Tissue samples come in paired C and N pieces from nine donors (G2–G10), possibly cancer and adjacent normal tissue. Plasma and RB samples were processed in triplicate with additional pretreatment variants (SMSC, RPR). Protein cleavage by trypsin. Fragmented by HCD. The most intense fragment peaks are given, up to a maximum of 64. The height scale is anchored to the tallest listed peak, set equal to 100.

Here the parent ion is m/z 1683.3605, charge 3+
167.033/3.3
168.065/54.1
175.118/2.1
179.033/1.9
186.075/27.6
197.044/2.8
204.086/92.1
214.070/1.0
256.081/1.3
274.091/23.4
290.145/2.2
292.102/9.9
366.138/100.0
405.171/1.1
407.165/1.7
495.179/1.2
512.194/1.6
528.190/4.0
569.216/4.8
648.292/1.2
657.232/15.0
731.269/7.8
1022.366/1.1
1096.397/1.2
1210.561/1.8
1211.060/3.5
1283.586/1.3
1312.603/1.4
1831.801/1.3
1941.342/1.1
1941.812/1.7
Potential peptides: no confident match
Neutral mass: 5047.060 Da